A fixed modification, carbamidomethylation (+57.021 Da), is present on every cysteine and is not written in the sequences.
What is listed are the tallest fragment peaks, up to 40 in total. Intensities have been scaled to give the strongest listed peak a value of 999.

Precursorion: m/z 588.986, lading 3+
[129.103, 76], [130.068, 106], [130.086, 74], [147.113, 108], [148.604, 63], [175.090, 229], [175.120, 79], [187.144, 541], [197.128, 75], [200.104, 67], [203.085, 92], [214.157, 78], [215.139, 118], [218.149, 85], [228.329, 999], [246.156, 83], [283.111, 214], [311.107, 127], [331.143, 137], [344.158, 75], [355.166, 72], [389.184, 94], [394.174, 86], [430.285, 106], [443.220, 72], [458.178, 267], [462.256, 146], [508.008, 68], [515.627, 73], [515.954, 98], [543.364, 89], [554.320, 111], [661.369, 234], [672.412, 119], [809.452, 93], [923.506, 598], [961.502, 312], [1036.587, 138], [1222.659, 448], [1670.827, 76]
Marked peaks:
y1 +R: 175.120
y2 +A: 246.156
y4 +AI: 430.285
y5 +I: 543.364
y6 +E: 672.412
y7 +H: 809.452
y9 +GG: 923.506
y9^2: 462.256
y10 +L: 1036.587
y11^2 +A: 554.320
y12 +D: 1222.659
y13^2 +V: 661.369
b2 +MA: 203.085
b3 +Q: 331.143
a2: 175.090
internal AQ: 200.104
Candidate peptides:
1. MAQLVDALGGHEIAIAR - high, 99%
Modified residues: none | Chemical formula: C76H129N23O23S | Bonds covered: 13 of 16 | From protein: Outer membrane protein assembly factor BamD (comL, A0AAX2J545) | Location: 171-187 | Organism: Kingella kingae | Observed mass: 1763.936 Da | Order not shown by the fragments: M1-A2, A14-I15

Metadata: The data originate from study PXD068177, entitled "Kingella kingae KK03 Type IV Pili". Source species: Kingella kingae PYKK081. Recorded for this sample: strain: KK03; genotype: wild type; material: purified type IV pili; medium: chocolate agar. Proteins were digested with trypsin. Instrument used: Orbitrap Exploris 480.